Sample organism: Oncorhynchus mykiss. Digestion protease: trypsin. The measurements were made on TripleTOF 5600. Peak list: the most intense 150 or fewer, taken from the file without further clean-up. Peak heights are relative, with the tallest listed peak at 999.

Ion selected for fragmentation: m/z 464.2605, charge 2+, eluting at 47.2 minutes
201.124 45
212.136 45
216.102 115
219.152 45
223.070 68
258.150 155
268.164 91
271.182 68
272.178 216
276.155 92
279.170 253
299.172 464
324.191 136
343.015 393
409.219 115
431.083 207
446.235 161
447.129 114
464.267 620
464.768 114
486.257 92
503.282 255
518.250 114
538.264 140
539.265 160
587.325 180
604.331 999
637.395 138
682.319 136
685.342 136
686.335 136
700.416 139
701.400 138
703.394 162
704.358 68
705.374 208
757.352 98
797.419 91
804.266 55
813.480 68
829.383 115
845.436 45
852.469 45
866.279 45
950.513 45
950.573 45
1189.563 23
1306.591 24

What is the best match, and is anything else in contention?
(-17.03)-QIVTNLEK
Confidence: almost certain, 98%

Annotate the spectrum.
276.155 y2; 503.282 y4; 604.331 y5; 703.394 y6; 324.191 b3; 486.257 y4-NH3

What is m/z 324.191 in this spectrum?
The ion b3 accounts for m/z 324.191: the first 3 residues (QIV), charge 1+.

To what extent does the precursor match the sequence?
Calc. m/z 464.2609, error -0.9 ppm.

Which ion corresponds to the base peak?
m/z 604.331: y5, the last 5 residues (TNLEK), charge 1+.

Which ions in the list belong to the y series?
y2, y4, y5 and y6.